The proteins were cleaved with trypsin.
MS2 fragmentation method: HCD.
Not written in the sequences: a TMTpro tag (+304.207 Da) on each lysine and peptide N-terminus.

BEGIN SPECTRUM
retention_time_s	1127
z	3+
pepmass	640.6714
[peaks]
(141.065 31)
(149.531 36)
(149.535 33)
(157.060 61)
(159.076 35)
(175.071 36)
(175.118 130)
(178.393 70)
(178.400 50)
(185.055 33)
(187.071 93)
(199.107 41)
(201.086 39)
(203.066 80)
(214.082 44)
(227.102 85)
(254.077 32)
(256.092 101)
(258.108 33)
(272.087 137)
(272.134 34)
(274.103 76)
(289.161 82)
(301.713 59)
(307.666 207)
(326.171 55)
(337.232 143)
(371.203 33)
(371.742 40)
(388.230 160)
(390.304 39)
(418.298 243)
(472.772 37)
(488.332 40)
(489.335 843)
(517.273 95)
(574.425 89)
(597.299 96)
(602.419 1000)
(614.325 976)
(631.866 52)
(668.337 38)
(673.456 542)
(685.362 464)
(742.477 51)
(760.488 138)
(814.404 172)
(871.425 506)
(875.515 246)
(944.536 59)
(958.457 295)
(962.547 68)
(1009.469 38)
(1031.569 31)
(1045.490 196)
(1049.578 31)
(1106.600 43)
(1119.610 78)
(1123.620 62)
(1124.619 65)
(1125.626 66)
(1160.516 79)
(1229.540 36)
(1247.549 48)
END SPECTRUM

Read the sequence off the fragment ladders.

The 3+ precursor ion, m/z 640.6714, has neutral mass 1918.992 Da.

y series, C-terminal residue first, counted from water plus a proton (19.018):
y1 175.118: +156.100 = R
y2 289.161: +114.043 = N
y3 388.230: +99.069 = V
y4 517.273: +129.043 = E
y5 614.325: +97.052 = P
y6 685.362: +71.037 = A
y7 814.404: +129.042 = E
y8 871.425: +57.021 = G
y9 958.457: +87.032 = S
y10 1045.490: +87.033 = S
y11 1160.516: +115.026 = D
y12 1247.549: +87.033 = S
From: last y ion; to: whole peptide (MH+); difference: 672.45 = a stretch of undetermined residues

b ladder from the N-terminus, baseline proton = 1.007:
b1 418.298: +417.291 = L/I with the terminal +304.21
b2 489.335: +71.037 = A
b3 602.419: +113.084 = L/I
b4 673.456: +71.037 = A
b5 760.488: +87.032 = S
b6 875.515: +115.027 = D
b7 962.547: +87.032 = S
b8 1049.578: +87.031 = S
b9 1106.600: +57.022 = G

The match is the peptide LAIASDSSGEAPEVNR. Its calculated mass is 1918.992 Da. Telling L from I takes more than these masses.

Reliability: 99%
Assignments: 141.065 is internal AS-18; 157.060 is internal SS-18; 159.076 is internal AS; 175.071 is internal SS; 175.118 is y1; 185.055 is internal SD-18; 187.071 is internal GE; 199.107 is internal PE-28; 201.086 is internal EA; 203.066 is internal SD; 227.102 is internal PE; 256.092 is internal ASD-18; 258.108 is internal GEA; 272.134 is y2-17; 274.103 is internal ASD; 289.161 is y2; 307.666 is y5^2; 326.171 is internal PEV; 371.203 is y3-17; 388.230 is y3; 390.304 is a1; 418.298 is b1; 489.335 is b2; 517.273 is y4; 574.425 is a3; 597.299 is y5-17; 602.419 is b3; 614.325 is y5; 668.337 is y6-17; 673.456 is b4; 685.362 is y6; 742.477 is b5-18; 760.488 is b5; 814.404 is y7; 871.425 is y8; 875.515 is b6; 944.536 is b7-18; 958.457 is y9; 962.547 is b7; 1031.569 is b8-18; 1045.490 is y10; 1049.578 is b8; 1106.600 is b9; 1160.516 is y11; 1229.540 is y12-18; 1247.549 is y12